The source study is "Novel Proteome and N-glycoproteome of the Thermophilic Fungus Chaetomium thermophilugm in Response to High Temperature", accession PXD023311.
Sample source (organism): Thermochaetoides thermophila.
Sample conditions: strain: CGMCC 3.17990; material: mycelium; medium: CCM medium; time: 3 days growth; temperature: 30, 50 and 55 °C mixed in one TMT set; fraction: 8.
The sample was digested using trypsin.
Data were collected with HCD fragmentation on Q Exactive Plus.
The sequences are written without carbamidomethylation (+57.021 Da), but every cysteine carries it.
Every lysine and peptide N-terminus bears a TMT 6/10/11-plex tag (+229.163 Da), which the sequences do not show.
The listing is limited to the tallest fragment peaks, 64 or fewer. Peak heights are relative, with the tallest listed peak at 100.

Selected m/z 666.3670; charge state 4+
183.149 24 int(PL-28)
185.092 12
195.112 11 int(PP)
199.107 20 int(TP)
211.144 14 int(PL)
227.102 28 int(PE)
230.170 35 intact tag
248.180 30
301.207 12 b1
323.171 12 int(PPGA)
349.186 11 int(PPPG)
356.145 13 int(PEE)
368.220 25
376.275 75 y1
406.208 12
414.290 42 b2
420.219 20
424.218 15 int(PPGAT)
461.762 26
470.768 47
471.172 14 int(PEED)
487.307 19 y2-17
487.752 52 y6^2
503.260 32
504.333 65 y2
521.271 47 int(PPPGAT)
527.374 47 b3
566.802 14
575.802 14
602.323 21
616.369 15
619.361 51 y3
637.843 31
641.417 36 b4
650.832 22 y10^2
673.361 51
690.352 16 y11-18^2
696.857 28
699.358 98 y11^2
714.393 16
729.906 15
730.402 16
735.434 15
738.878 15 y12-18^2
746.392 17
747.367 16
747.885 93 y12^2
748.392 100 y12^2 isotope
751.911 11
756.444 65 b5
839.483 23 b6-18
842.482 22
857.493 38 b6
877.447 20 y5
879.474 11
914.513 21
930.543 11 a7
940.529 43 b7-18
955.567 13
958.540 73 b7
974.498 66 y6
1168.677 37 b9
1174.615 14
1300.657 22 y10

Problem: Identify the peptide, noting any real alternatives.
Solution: AILNDTTPLPPPGATPEEDQK (high)

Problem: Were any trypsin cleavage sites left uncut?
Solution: There are none.

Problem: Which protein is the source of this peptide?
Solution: Acetyltransferase-like protein (CTHT_0049340, G0SB91, Chaetomium thermophilum), residues 62 to 82.

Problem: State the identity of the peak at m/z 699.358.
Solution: m/z 699.358 is y11^2: the last 11 residues (PPGATPEEDQK), charge 2+.

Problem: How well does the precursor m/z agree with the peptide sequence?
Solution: Since the calculated m/z is 666.3640, the error works out to +4.6 ppm.